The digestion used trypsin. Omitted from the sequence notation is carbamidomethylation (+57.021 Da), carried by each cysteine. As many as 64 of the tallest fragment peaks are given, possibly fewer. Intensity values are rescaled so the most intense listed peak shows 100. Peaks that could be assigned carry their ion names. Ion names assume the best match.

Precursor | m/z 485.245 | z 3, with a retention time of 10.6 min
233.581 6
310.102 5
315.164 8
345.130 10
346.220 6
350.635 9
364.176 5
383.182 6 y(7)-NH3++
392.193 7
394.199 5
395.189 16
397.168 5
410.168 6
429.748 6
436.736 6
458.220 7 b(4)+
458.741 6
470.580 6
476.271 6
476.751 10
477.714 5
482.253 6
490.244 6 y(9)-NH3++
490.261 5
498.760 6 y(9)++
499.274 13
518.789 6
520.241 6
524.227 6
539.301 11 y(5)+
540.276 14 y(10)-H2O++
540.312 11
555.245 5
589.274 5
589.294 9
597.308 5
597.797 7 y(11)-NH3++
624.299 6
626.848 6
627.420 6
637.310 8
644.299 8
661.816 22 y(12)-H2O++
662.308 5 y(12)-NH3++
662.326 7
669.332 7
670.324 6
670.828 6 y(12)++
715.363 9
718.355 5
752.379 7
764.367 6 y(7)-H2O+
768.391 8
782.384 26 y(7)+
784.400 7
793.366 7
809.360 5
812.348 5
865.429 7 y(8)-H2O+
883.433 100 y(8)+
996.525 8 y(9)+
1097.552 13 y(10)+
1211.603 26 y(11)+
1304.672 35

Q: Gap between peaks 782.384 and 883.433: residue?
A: Measured gap 101.049 versus residue mass 101.048: a match to threonine (T).

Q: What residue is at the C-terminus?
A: The residue is arginine (R).

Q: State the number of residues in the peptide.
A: 13 residues.

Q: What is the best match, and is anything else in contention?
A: LENTLTENGHVAR
Probability correct: 99%
Other contenders: none

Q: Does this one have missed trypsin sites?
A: None were missed.

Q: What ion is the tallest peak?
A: At m/z 883.433: y(8)+, corresponding to the last 8 residues (TENGHVAR), charge 1+.

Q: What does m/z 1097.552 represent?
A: That peak, m/z 1097.552, is y(10)+: the last 10 residues (TLTENGHVAR), charge 1+.